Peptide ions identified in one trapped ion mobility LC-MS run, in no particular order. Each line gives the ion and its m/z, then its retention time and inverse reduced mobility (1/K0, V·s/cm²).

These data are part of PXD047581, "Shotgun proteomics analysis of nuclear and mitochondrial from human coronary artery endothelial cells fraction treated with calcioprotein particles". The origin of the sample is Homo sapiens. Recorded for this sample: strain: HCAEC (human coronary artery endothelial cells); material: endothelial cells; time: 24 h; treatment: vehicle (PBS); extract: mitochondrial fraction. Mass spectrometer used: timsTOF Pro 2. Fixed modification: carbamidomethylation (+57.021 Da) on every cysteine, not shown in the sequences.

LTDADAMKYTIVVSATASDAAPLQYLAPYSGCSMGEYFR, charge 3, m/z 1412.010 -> 1/K0 1.248, RT 51.6 min
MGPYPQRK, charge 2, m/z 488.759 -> 1/K0 0.810, RT 7.9 min
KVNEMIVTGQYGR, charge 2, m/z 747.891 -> 1/K0 0.979, RT 16.9 min
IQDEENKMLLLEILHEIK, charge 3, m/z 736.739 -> 1/K0 0.986, RT 47.5 min
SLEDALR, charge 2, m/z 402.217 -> 1/K0 0.736, RT 18.2 min
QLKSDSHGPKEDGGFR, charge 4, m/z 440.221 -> 1/K0 0.799, RT 8.0 min
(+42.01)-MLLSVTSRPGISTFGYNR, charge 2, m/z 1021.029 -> 1/K0 1.226, RT 47.2 min
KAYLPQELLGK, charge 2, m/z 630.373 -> 1/K0 0.954, RT 26.2 min
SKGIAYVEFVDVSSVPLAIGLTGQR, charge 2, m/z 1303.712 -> 1/K0 1.345, RT 50.5 min
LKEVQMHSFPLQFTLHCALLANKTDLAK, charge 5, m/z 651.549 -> 1/K0 0.929, RT 41.1 min
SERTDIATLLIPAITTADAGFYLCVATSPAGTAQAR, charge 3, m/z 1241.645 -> 1/K0 1.165, RT 52.7 min
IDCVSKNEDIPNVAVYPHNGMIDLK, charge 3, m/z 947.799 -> 1/K0 1.076, RT 35.7 min
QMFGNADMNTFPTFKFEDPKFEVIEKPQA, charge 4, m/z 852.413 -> 1/K0 1.041, RT 46.5 min
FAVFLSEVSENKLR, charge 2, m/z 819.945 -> 1/K0 1.121, RT 36.0 min
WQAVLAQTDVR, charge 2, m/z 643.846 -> 1/K0 0.954, RT 26.2 min
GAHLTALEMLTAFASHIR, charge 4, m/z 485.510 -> 1/K0 0.824, RT 50.5 min
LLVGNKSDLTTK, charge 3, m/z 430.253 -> 1/K0 0.772, RT 14.5 min
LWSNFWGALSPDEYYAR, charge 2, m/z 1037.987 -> 1/K0 1.175, RT 50.3 min
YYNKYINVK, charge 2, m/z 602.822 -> 1/K0 0.916, RT 14.3 min
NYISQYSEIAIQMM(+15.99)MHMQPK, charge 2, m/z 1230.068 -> 1/K0 1.453, RT 47.9 min
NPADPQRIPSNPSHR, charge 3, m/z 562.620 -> 1/K0 0.833, RT 9.1 min
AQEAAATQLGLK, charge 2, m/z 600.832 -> 1/K0 0.907, RT 17.6 min
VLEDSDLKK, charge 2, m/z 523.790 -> 1/K0 0.871, RT 9.5 min
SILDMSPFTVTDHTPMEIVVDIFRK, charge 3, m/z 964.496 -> 1/K0 1.049, RT 53.4 min
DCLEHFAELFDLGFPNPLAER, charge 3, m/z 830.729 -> 1/K0 0.953, RT 53.2 min
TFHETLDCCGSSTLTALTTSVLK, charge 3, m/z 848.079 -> 1/K0 0.986, RT 43.4 min
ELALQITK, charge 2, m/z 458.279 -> 1/K0 0.811, RT 24.0 min
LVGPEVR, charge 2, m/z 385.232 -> 1/K0 0.744, RT 13.0 min
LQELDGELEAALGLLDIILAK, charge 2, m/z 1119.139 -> 1/K0 1.271, RT 54.7 min
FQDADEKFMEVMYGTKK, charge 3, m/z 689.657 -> 1/K0 0.926, RT 30.4 min
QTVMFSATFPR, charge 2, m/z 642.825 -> 1/K0 0.936, RT 33.7 min
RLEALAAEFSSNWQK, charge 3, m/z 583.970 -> 1/K0 0.889, RT 34.1 min
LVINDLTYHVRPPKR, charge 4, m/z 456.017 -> 1/K0 0.737, RT 23.0 min
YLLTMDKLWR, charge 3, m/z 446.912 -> 1/K0 0.743, RT 38.5 min
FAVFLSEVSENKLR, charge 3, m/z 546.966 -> 1/K0 0.803, RT 36.0 min
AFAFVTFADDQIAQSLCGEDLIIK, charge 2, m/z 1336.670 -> 1/K0 1.379, RT 52.8 min
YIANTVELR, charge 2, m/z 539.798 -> 1/K0 0.867, RT 20.3 min
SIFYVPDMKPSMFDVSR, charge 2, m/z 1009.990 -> 1/K0 1.177, RT 45.3 min
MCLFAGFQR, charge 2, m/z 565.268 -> 1/K0 0.880, RT 36.0 min
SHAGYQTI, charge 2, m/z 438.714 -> 1/K0 0.760, RT 10.5 min
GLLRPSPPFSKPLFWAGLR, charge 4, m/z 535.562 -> 1/K0 0.863, RT 43.7 min
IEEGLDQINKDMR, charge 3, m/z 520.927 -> 1/K0 0.783, RT 21.4 min
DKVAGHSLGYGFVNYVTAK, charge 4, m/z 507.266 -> 1/K0 0.828, RT 30.5 min
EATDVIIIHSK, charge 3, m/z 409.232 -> 1/K0 0.760, RT 18.5 min
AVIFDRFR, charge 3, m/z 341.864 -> 1/K0 0.699, RT 23.0 min
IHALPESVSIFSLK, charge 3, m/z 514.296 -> 1/K0 0.836, RT 40.0 min
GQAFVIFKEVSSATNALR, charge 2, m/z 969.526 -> 1/K0 1.208, RT 43.7 min
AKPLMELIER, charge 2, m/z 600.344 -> 1/K0 0.915, RT 26.9 min
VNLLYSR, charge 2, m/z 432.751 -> 1/K0 0.787, RT 19.6 min
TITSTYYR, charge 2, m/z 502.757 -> 1/K0 0.832, RT 12.9 min
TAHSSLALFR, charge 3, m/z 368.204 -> 1/K0 0.721, RT 18.9 min
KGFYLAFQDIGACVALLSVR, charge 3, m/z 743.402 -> 1/K0 1.013, RT 51.1 min
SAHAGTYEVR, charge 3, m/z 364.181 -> 1/K0 0.708, RT 7.9 min
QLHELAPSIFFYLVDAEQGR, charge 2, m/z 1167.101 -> 1/K0 1.278, RT 51.4 min
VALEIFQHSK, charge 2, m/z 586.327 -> 1/K0 0.924, RT 23.8 min
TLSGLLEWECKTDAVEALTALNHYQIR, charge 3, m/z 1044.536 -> 1/K0 1.225, RT 49.8 min
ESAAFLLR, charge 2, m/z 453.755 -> 1/K0 0.795, RT 26.3 min
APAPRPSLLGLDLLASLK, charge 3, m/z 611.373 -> 1/K0 0.888, RT 50.2 min
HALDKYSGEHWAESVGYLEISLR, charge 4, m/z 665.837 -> 1/K0 0.914, RT 39.4 min
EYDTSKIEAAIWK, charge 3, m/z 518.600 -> 1/K0 0.780, RT 32.7 min
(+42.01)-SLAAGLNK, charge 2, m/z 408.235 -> 1/K0 0.750, RT 18.5 min
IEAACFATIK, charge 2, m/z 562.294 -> 1/K0 0.865, RT 25.2 min